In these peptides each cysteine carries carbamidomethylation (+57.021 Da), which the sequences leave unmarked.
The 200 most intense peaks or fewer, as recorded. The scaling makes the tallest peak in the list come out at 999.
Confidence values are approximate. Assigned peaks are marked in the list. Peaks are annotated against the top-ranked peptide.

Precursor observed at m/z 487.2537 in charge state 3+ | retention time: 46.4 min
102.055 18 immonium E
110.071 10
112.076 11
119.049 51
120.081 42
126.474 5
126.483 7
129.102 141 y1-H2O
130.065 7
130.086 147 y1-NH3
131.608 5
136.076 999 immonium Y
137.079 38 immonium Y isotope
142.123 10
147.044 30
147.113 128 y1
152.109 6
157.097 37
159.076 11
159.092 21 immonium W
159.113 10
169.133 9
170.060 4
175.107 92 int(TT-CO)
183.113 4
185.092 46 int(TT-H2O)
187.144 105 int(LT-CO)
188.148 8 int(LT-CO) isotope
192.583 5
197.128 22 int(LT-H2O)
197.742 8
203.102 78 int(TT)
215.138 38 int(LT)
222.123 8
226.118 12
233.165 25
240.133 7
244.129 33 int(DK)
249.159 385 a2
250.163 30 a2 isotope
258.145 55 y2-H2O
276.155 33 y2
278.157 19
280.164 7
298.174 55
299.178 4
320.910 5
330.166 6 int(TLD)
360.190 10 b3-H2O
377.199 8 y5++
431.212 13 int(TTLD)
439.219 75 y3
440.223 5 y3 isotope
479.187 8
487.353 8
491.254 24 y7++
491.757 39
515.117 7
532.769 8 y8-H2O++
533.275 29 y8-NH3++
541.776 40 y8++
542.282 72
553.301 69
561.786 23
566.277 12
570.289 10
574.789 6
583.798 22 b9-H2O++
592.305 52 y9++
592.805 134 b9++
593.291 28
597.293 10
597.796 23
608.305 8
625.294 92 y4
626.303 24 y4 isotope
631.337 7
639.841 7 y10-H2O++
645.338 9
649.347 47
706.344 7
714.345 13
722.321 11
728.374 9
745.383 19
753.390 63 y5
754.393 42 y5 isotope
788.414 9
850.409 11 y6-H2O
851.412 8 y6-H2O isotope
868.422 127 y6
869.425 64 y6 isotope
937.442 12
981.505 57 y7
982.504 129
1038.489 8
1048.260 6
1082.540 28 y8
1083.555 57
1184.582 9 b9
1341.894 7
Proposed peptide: YLTTLDKWYEK
Conf.: 99%
Elemental formula: C70H102N14O20; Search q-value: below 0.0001; Taxon: Sordaria macrospora

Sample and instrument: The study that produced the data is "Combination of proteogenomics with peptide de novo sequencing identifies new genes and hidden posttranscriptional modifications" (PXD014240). The biological source of the sample is Sordaria macrospora. Experimental condition: strain: R19027 (wild type); genotype: wild type; genome: PRJNA391581; material: mycelium; time: 7 days; medium: BMM liquid medium; method: trypsin digestion, pH 8. The enzyme used for digestion was trypsin.